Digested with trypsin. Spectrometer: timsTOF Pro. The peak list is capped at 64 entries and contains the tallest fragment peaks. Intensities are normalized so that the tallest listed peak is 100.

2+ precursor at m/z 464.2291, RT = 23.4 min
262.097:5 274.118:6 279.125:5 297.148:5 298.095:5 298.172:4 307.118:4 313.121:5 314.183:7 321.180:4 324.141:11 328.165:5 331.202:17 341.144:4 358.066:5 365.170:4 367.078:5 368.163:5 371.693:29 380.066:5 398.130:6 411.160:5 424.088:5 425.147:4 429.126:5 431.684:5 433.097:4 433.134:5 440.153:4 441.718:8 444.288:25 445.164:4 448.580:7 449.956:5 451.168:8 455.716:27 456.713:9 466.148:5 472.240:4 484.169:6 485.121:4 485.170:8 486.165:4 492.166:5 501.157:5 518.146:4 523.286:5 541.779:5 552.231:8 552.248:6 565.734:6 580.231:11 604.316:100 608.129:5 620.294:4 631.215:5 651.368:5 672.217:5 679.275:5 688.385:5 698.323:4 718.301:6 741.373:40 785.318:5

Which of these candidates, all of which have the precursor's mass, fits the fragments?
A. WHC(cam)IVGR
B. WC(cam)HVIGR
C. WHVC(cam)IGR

Answer: A
Match counts for b and y ions: 6 for A, 3 for B and 3 for C.

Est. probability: 90%
Marked peaks:
- 604.316: y5
- 741.373: y6
- 455.716: parent-NH3^2
- 444.288: y4
- 331.202: y3
- 324.141: b2
- 484.169: b3
- 274.118: int C(cam)I
- 298.095: int HC(cam)